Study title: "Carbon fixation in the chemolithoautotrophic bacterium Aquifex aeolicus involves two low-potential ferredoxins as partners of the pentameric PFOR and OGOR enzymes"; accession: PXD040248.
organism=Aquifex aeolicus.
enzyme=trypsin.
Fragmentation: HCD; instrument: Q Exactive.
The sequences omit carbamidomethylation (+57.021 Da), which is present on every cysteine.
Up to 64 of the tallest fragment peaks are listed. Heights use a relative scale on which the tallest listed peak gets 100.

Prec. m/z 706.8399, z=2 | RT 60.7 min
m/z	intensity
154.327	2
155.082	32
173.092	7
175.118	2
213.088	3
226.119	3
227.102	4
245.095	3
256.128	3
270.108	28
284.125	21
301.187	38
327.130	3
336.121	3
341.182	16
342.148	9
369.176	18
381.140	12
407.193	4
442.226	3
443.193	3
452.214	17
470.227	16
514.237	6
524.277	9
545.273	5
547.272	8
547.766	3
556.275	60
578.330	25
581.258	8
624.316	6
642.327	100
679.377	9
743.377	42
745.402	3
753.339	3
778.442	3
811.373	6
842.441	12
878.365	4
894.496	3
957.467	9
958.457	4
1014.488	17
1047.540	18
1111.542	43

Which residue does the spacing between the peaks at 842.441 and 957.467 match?
Gap 115.026: aspartate (D), residue mass 115.027.

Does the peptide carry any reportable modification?
Yes, it carries oxidation on M11.

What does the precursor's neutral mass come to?
Result 1411.665 Da; calc: (m/z − 1.00728) × 2.

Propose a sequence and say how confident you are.
ATEPGDVTPPM[+15.9949]PGK
Est. probability: 0.99

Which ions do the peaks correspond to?
b2-H2O = 155.082, b2 = 173.092, internal EP = 227.102, internal PM[+15.9949] = 245.095, internal PGD = 270.108, b3-H2O = 284.125, y3 = 301.187, internal PPM[+15.9949] = 342.148, internal PGDV = 369.176, internal TPPM[+15.9949] = 443.193, internal PGDVT = 470.227, y11-CH4SO++ = 524.277, y5 = 545.273, y11-H2O++ = 547.272, y11-NH3++ = 547.766, y11++ = 556.275, y6-CH4SO = 578.330, y6 = 642.327, y7-CH4SO = 679.377, y7 = 743.377, b8-H2O = 753.339, y8-CH4SO = 778.442, y8 = 842.441, y9 = 957.467, y10 = 1014.488, y11-CH4SO = 1047.540, y11 = 1111.542

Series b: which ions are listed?
b2.

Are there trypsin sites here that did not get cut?
None present.

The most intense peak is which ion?
That's y6 at m/z 642.327, in other words the last 6 residues (PPMPGK), charge 1+.

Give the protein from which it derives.
Pyruvate carboxylase c-terminal domain (pycA, O67484), residues 574 to 587.